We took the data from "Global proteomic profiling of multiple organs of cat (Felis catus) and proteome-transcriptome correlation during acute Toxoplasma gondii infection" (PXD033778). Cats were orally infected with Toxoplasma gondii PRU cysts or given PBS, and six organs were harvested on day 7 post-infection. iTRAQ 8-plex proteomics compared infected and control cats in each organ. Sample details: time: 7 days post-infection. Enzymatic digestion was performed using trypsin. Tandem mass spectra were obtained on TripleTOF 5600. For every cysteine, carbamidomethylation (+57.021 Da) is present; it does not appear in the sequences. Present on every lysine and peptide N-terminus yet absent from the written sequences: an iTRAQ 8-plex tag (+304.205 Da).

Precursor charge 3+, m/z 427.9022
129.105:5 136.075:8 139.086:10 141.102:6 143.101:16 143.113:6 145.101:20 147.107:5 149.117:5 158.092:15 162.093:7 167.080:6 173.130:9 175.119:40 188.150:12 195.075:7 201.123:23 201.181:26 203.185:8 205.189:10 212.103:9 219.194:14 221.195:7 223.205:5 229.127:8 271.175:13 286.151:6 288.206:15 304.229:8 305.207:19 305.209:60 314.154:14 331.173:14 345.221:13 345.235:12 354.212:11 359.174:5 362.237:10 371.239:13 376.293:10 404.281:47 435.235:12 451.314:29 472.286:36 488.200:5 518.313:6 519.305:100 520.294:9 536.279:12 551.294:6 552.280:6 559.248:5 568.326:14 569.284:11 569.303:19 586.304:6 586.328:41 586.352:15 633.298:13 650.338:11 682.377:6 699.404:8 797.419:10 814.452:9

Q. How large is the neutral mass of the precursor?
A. Using (m/z − 1.00728) × 3, the mass is 1280.685 Da.

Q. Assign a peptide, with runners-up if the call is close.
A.
1. VDLNTM[Oxidation]LR (confident, 99%)

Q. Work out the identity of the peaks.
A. 175.119 -> y1; 288.206 -> y2; 435.235 -> y3; 536.279 -> y4; 650.338 -> y5; 404.281 -> b1; 519.305 -> b2; 158.092 -> y1-NH3; 271.175 -> y2-NH3; 371.239 -> y3-CH4SO; 472.286 -> y4-CH4SO; 586.328 -> y5-CH4SO; 633.298 -> y5-NH3; 376.293 -> a1

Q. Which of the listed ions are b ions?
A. b1 and b2.

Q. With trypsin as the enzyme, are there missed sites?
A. None were missed.

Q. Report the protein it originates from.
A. Ig-like domain-containing protein (A0ABI7Z5P2), residues 145 to 152 (not unique: other genes encoding it, 8).